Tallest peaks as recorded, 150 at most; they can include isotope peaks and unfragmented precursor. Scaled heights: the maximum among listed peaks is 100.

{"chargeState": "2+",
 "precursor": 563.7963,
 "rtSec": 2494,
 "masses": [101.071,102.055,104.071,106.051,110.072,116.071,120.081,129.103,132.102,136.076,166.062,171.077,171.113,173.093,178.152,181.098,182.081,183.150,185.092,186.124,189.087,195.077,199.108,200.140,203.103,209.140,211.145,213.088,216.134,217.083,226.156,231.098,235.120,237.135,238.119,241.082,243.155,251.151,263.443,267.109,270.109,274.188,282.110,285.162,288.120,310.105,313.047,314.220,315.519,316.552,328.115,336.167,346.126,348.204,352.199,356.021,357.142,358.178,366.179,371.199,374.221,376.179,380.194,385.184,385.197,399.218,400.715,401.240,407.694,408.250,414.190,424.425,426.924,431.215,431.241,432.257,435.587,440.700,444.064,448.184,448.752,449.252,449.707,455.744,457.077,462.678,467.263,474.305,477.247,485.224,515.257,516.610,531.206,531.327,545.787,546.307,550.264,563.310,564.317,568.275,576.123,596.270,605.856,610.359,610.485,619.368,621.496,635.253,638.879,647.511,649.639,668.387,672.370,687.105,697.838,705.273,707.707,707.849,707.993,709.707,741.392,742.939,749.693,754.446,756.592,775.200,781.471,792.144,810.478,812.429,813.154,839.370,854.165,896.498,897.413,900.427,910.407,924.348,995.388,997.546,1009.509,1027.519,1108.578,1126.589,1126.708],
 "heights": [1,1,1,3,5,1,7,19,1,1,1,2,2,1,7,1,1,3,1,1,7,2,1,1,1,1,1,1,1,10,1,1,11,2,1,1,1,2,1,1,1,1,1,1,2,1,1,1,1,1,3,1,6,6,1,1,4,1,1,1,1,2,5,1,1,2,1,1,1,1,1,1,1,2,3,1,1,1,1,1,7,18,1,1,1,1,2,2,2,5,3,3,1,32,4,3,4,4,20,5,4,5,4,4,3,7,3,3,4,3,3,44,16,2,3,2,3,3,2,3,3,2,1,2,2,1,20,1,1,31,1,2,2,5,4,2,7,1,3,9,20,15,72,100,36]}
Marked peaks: 102.055 (a1), 110.072 (immonium H), 203.103 (a2), 213.088 (b2-H2O), 231.098 (b2), 274.188 (y2), 328.115 (b3-H2O), 346.126 (b3), 366.179 (internal-DLH), 448.752 (y8++), 474.305 (y4), 531.327 (y5), 568.275 (a5), 596.270 (b5), 668.387 (y6), 781.471 (y7), 896.498 (y8), 997.546 (y9), 1009.509 (b9), 1126.589 (prec)
ID: ETDLHGSLRV
Confidence in the match: near certain
Elemental formula: C47H79N15O17
Calculated monoisotopic mass: 1125.5778 Da
Explained intensity: 36%
Cleavages seen: 8 of 9
Protein: Ubiquitin-conjugating enzyme E2 Z (UBE2Z, Q9H832)
Species: Homo sapiens
Observed mass: 1125.578 Da
Order not shown by the fragments: S7-L8

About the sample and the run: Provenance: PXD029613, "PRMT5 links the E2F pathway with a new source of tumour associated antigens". This one is from Homo sapiens. Sample conditions: strain: HCT116; material: colon cancer cells. Which protease was used? None; the peptides were measured undigested. Measurements were performed with Orbitrap Fusion Lumos as the instrument.